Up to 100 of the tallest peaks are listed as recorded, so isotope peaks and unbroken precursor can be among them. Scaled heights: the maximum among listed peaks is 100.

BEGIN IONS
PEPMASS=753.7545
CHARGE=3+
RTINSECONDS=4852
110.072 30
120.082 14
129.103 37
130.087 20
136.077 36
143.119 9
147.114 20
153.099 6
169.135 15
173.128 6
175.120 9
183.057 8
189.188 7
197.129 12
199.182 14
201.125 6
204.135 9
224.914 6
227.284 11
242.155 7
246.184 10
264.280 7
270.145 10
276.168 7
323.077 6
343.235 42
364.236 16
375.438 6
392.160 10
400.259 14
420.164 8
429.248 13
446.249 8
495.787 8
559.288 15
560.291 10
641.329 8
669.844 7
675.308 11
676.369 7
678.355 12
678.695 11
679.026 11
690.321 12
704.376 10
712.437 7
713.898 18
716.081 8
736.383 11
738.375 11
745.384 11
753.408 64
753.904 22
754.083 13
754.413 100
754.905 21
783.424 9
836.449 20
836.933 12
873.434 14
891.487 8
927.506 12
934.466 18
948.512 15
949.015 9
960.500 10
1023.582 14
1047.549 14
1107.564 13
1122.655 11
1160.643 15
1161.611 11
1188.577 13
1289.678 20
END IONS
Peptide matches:
  LLHYLGH[+57.0215]VM[+15.9949]VNGPTTPIPVK: 0.35
Measured neutral mass: 2258.242 Da
Labelled peaks:
* 147.114 = y1
* 246.184 = y2
* 343.235 = y3
* 1023.582 = y10
* 1122.655 = y11
* 948.512 = y17 2+
* 364.236 = b3
* 891.487 = b7
* 446.249 = b7 2+
* 495.787 = b8 2+
* 704.376 = b12 2+
* 129.103 = y1-H2O
* 130.087 = y1-NH3
* 676.369 = y13-NH3 2+
* 199.182 = a2
* 110.072 = Imm-H
* 136.077 = Imm-Y
* 949.015 = y17 2+ isotope

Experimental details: Sample species: Homo sapiens. Sample conditions: material: RNA pull-down eluate; treatment: bait: biotinylated sense HILPS RNA. Protein cleavage by trypsin. Tandem mass spectra were obtained on Q Exactive by means of HCD fragmentation.